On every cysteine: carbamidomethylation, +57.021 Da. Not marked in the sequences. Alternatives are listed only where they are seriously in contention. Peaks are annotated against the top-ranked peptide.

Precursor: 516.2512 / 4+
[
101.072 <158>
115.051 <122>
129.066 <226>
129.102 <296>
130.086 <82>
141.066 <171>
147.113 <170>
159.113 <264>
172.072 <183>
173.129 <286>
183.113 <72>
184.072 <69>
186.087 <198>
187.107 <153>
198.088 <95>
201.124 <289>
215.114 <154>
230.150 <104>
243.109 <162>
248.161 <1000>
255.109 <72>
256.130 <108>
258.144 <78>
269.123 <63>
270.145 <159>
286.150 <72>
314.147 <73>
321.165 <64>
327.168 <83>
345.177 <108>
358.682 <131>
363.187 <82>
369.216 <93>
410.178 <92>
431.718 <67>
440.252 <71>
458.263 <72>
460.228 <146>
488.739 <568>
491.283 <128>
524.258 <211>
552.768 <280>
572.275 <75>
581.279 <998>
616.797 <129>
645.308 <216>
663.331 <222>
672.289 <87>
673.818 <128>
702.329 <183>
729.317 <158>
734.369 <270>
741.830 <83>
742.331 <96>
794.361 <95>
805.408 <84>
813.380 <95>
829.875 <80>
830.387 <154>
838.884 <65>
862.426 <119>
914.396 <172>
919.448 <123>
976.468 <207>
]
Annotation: y2 248.161; y14++ 581.279; y11++ 488.739; y1-H2O 129.102; b2 201.124; a2 173.129; y13++ 552.768; y7 734.369; int. SV-CO 159.113; int. GA 129.066; y6 663.331; y16++ 645.308; y12++ 524.258; y11 976.468; int. GGA 186.087; int. NG 172.072; y18++ 702.329; y1 147.113; int. GGGA 243.109; b3-H2O 270.145; int. GA-CO 101.072; int. SV 187.107; y10++ 460.228; y7-H2O++ 358.682; y15++ 616.797; y4 491.283; y17++ 673.818; y10 919.448; int. GG 115.051; y9 862.426; y3-H2O 345.177; y2-H2O 230.150; y20-NH3++ 794.361; b10-NH3 813.380; b4-H2O 369.216; y8 805.408; y1-NH3 130.086; y3 363.187; y21-NH3++ 829.875; int. SVA 258.144; y14-H2O++ 572.275; b5 458.263; b2-H2O 183.113; b5-H2O 440.252; y9++ 431.718
Candidate: LSSVASNGGGAGGAGGGAAGDKDTK, 0.99
Elemental formula: C81H136N28O35 | Monoisotopic mass: 2060.9723 Da | Precursor error: +1.6 ppm | Share of listed intensity explained: 82% | Bond coverage: 19 of 24 | Measured neutral mass: 2060.976 Da | Order not fixed by the main ion series: L1-S2, S3-A5, S6-N7, G20-D21

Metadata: Material from Homo sapiens was analysed. Recorded for this sample: strain: HEK293T; medium: DMEM with 10% fetal calf serum and 2 mM glutamine; method: Q Exactive, HCD, label-free. enzyme=trypsin. Dissociation method: HCD.